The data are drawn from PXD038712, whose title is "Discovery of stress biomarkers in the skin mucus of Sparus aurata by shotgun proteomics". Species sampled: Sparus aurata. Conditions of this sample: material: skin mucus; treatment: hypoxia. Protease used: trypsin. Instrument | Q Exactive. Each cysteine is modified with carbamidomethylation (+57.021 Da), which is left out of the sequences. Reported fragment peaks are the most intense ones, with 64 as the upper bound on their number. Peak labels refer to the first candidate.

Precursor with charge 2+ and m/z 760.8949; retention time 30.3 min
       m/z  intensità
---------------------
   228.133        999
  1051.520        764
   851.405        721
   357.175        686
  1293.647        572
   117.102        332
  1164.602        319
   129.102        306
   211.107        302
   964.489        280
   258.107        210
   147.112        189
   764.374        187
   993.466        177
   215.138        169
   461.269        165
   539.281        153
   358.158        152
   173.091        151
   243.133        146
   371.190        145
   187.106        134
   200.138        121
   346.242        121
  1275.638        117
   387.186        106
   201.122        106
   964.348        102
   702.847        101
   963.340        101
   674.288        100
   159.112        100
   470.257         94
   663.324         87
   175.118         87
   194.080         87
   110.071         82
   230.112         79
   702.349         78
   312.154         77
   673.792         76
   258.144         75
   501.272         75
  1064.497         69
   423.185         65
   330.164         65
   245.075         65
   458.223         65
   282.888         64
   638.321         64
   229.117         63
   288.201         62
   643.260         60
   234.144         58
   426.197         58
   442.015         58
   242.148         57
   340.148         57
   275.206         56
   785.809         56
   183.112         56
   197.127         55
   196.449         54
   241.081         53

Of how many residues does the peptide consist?
Residue count: 14.

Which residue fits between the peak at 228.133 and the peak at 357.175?
For a gap of 129.042, the match is glutamate (E), with residue mass 129.043.

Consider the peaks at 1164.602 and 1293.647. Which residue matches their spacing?
It works out to 129.045, which fits glutamate (E) (residue mass 129.043).

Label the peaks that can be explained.
mz,ion
129.102,y(1)-H2O
147.112,y(1)
183.112,internal LS-H2O
200.138,a(2)
201.122,internal LS
211.107,b(2)-NH3
215.138,internal EL-CO
228.133,b(2)
230.112,internal QE-CO
243.133,internal EL
258.107,internal QE
275.206,y(2)
312.154,internal ELS-H2O
330.164,internal ELS
340.148,b(3)-NH3
346.242,y(3)
357.175,b(3)
371.190,internal QEL
458.223,internal QELS
461.269,y(4)
470.257,b(4)
539.281,b(5)-H2O
638.321,y(12)-H2O(2+)
663.324,y(6)
702.349,y(13)-H2O(2+)
702.847,y(13)-NH3(2+)
764.374,y(7)
851.405,y(8)
964.489,y(9)
1051.520,y(10)
1164.602,y(11)
1275.638,y(12)-H2O
1293.647,y(12)

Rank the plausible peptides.
VQELSISTSDDAKK
Confidence in the match: 0.99

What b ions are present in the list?
b2, b3 and b4.

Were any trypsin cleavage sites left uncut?
Yes, 1: after K13.

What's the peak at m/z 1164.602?
At m/z 1164.602 the ion is y(11), which denotes the last 11 residues (LSISTSDDAKK), charge 1+.